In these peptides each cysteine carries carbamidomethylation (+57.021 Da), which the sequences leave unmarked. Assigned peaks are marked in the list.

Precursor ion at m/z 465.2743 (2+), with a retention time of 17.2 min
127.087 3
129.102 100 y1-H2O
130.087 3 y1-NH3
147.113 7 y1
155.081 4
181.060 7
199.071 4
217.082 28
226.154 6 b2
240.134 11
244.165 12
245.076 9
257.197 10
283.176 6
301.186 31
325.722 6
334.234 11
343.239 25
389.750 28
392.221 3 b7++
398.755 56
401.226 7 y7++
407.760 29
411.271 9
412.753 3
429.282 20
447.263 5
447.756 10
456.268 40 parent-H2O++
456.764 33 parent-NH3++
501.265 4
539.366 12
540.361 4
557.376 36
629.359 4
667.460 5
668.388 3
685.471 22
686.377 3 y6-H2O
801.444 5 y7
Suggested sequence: KPKESVNK (confidence 95%)
Elemental formula: C40H72N12O13
Calculated mass: 928.5342 Da
Bonds covered: 3 of 7
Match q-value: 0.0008
Protein's organism: Homo sapiens
Observed mass: 928.534 Da

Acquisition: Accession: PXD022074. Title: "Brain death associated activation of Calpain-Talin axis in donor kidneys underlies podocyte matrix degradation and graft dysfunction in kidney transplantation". Species of origin: Homo sapiens. Recorded for this sample: run type: fraction series; material: kidney cortex biopsy, pooled; fraction: gel slice 20. The sample was digested using trypsin. Acquisition instrument: Q Exactive HF.